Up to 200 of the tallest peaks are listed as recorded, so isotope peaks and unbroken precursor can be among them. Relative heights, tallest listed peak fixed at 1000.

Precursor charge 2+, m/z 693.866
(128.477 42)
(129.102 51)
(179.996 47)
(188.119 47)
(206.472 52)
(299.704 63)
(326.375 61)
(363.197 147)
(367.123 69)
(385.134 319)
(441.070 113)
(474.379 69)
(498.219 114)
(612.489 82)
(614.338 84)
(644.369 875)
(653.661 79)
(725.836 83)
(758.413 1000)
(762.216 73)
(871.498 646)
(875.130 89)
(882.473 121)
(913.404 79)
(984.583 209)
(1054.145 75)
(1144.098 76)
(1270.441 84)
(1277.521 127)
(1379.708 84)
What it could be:
#1 EDGTLLNPAITSR, probability 0.90
PTMs: none
Calculated mass: 1385.7151 Da
Matched intensity: 65%
Backbone bonds with an ion: 5 of 12
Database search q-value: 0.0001
Order not fixed by the main ion series: E1-T4, P8-I10, T11-R13
Fragment annotation: [(363.20, "y(3)"), (644.37, "y(6)"), (758.41, "y(7)"), (871.50, "y(8)"), (984.58, "y(9)"), (385.13, "b(4)-H2O"), (498.22, "b(5)-H2O")]

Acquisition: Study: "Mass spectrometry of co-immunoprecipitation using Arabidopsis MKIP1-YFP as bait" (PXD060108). The sample derives from Arabidopsis thaliana. The digesting enzyme was trypsin. The mass spectrometer used for acquisition was Q Exactive. Fragment m/z values are singly charged equivalents where a charge could be assigned, and as recorded otherwise.